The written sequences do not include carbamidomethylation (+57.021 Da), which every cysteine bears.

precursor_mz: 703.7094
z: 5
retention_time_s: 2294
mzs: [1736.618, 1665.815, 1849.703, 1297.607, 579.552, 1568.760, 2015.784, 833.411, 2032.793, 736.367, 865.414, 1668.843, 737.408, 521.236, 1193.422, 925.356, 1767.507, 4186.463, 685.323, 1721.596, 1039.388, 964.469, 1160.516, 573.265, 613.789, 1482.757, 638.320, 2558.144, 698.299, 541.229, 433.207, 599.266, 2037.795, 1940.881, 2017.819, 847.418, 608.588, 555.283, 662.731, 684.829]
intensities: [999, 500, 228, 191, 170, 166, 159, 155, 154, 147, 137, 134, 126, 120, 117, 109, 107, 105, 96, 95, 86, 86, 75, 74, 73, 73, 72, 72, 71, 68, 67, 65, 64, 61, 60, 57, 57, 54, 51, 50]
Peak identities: 433.207 -> y7++; 521.236 -> y4; 613.789 -> y10++; 684.829 -> y12++; 698.299 -> b6; 736.367 -> y6; 833.411 -> y15++; 865.414 -> y7; 925.356 -> b16++; 964.469 -> y8; 1297.607 -> y11; 1568.760 -> y14; 1665.815 -> y15; 1736.618 -> b15; 1849.703 -> b16; 2015.784 -> b18-H2O
First choice: SHCIAEVENDEMPADLPSLAADFVESKDVCK with a calcium ion in place of two protons (+37.947 Da); the site is not settled
Estimated probability: 40%

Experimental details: organism=Homo sapiens. Protease for the digest: trypsin. Data were collected on maXis.